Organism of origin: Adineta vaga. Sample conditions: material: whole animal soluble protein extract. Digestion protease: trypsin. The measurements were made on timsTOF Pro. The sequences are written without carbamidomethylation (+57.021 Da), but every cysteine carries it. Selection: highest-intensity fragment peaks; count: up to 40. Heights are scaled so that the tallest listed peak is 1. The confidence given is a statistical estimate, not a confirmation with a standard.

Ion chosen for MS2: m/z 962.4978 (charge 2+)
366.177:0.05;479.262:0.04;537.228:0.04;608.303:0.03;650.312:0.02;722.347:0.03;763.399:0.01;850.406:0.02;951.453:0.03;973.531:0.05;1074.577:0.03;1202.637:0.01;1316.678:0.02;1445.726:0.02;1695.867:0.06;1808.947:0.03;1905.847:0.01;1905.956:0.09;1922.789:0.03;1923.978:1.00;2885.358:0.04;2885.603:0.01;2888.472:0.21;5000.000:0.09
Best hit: DLHIENQTPLLIACMR - high
Calculated mass: 1922.9706 Da
Intensity explained: 76%
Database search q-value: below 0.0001
Measured neutral mass: 1922.981 Da
Labelled peaks: 366.177: b3, 479.262: b4, 537.228: y4, 608.303: b5, 650.312: y5, 722.347: b6, 763.399: y6, 850.406: b7, 951.453: b8, 973.531: y8, 1074.577: y9, 1202.637: y10, 1316.678: y11, 1445.726: y12, 1695.867: y14, 1808.947: y15, 1923.978: precursor